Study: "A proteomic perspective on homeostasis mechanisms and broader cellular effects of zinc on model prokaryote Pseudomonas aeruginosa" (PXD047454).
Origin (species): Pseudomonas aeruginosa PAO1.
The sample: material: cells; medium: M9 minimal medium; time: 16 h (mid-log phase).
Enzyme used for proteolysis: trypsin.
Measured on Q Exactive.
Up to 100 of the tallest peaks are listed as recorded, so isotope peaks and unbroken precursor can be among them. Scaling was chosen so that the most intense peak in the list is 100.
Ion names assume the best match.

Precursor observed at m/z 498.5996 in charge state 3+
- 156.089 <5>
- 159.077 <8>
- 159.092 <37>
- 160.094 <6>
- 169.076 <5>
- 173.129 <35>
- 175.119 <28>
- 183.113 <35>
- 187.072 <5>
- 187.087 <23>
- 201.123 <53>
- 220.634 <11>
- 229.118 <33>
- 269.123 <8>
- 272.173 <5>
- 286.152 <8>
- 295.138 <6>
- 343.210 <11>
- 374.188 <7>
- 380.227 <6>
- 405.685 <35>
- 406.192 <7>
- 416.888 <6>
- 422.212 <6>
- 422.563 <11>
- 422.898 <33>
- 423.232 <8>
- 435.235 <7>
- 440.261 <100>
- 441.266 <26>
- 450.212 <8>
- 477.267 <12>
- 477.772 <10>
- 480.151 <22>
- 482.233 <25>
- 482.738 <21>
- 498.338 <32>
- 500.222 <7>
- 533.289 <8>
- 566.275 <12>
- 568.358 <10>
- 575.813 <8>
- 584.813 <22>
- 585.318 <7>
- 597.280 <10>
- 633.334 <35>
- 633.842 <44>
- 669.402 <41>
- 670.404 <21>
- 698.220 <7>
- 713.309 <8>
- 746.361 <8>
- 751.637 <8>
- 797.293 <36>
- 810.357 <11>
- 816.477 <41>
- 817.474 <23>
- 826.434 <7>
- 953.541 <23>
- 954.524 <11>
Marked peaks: 175.119 = y1; 201.123 = a2; 220.634 = y4++; 229.118 = b2; 343.210 = y3; 422.563 = y11+++; 440.261 = y4; 441.266 = y4 13C; 450.212 = int(PSQH); 477.267 = y8++; 477.772 = y8++ 13C; 500.222 = int(SQHF); 568.358 = y5; 575.813 = y10-H2O++; 584.813 = y10++; 585.318 = y10++ 13C; 597.280 = int(PSQHF); 633.334 = y11++; 669.402 = y6; 670.404 = y6 13C; 816.477 = y7; 817.474 = y7 13C; 953.541 = y8
Proposed sequence: LDPSQHFTKPPAR
Conf.: 0.99
PTMs: none
Elemental formula: C67H104N20O19
Matched intensity: 49%
Cleavages seen: 9 of 12
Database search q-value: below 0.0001
Source protein: DNA topoisomerase 1 (topA, Q9HZJ5)
Species: Pseudomonas aeruginosa